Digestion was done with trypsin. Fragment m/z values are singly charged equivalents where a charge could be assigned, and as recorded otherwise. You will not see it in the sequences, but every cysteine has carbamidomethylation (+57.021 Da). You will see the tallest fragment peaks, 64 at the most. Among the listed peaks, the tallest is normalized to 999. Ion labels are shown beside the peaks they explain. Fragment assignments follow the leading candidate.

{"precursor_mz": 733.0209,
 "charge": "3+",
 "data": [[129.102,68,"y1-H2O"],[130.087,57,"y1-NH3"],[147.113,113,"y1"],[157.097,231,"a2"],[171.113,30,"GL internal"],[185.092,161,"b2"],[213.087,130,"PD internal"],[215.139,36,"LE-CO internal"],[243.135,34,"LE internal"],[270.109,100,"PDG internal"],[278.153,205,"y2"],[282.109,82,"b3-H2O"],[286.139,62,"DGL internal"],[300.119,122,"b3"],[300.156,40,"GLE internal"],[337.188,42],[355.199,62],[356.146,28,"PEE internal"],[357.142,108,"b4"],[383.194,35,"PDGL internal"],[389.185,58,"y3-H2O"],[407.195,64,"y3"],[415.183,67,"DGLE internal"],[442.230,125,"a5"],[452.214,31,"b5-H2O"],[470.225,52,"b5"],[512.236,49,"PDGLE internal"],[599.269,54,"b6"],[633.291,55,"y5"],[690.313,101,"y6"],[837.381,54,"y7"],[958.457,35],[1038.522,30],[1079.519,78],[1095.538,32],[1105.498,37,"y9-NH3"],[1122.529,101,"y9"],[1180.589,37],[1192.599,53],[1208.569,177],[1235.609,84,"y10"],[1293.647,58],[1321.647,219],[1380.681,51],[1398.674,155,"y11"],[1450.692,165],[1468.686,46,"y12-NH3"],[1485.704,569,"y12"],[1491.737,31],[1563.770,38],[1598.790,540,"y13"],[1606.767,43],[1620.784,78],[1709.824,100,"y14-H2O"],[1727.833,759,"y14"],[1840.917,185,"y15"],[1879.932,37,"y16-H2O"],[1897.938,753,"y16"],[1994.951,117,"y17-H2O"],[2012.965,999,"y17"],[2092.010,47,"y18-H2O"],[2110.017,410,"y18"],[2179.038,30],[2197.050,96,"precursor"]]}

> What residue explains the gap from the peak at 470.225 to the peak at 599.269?
Gap 129.044: glutamate (E), residue mass 129.043.

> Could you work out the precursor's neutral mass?
First m/z − 1.00728, then × 3: 2196.041 Da.

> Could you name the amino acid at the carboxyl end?
Lysine, K.

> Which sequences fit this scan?
1. SPDGLEISYIREFGPEEMK | 99%

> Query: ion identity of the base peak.
m/z 2012.965 = y17; the last 17 residues (DGLEISYIREFGPEEMK), charge 1+.